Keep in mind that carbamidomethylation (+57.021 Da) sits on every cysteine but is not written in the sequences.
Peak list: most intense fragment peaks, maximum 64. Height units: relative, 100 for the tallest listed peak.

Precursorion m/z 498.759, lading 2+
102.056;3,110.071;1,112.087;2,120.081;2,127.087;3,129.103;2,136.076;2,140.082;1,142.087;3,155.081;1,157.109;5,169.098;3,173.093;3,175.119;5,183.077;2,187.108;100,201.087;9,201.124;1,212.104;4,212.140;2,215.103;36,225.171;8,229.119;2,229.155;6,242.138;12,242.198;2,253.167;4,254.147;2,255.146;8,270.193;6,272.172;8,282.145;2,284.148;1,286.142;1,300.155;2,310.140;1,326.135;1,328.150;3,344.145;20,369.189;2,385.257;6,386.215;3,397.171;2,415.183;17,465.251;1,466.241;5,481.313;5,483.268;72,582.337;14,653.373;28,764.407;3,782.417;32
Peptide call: DVEAVPNPR
Confidence in the match: almost certain, 99%
Alternatives: none
Molecular formula: C42H69N13O15
Precursor neutral mass: 995.503 Da
Residues whose order the peaks leave open: D1-V2
Peaks accounted for:
* 102.056 = imm E
* 112.087 = imm R-NH3
* 157.109 = y1-H2O
* 173.093 = int EA-CO
* 175.119 = y1
* 183.077 = int EA-H2O
* 187.108 = a2
* 201.087 = int EA
* 201.124 = int VE-CO
* 212.104 = int PN
* 215.103 = b2
* 229.119 = int VE
* 242.138 = y4^2+
* 255.146 = y2-NH3
* 272.172 = y2
* 282.145 = int VEA-H2O
* 300.155 = int VEA
* 326.135 = b3-H2O
* 344.145 = b3
* 369.189 = y3-NH3
* 386.215 = y3
* 397.171 = b4-H2O
* 415.183 = b4
* 466.241 = y4-NH3
* 483.268 = y4
* 582.337 = y5
* 653.373 = y6
* 764.407 = y7-H2O
* 782.417 = y7

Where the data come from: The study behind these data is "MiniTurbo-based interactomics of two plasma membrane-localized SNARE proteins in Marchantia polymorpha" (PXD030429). Sample: Marchantia polymorpha. The digesting enzyme was trypsin. Peptides were fragmented with HCD and the spectra were recorded on Q Exactive.